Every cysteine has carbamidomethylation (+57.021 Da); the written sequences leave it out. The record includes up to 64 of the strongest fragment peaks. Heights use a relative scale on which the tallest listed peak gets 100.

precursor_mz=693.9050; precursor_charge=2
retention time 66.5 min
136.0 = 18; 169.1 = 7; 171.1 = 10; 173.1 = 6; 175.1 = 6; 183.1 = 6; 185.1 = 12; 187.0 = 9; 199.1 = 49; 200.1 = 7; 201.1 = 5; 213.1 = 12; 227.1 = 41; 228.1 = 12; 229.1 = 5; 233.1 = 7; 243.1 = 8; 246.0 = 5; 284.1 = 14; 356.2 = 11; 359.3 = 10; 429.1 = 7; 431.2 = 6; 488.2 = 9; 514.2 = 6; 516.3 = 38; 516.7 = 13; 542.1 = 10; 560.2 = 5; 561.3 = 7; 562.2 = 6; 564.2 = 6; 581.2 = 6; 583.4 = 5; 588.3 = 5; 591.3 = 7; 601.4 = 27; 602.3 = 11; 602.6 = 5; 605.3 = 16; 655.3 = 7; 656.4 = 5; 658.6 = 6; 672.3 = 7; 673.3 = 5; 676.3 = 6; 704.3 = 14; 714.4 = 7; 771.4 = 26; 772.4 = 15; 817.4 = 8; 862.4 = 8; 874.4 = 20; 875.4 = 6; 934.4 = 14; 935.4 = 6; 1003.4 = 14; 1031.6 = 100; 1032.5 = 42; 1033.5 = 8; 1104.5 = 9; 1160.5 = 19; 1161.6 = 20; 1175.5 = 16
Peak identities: 175.1 y1, 246.0 y2, 359.3 y3, 488.2 y4, 601.4 y5, 714.4 y6, 771.4 y7, 934.4 y8, 1031.6 y9, 516.3 y9++, 1160.5 y10, 227.1 b2, 356.2 b3, 583.4 y5-H2O, 655.3 b6-H2O, 199.1 a2, 588.3 a5, 136.0 immonium Y, 602.3 y5 isotope, 772.4 y7 isotope, 935.4 y8 isotope, 1032.5 y9 isotope
Sequence: LLEPYGILEIAR
P(correct): 99%
PTMs: none; Elemental formula: C65H107N15O18; Backbone bonds with an ion: 10 of 11; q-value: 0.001; Measured neutral mass: 1385.795 Da; Stretches of unproven order: none

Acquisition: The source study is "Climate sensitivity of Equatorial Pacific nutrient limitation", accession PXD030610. Conditions of this sample: organism: marine plankton community; material: filtered near-surface seawater particles. The proteins underwent trypsin digestion. The mass spectrometer was Orbitrap Fusion. Fragment tolerance: 0.5 m/z.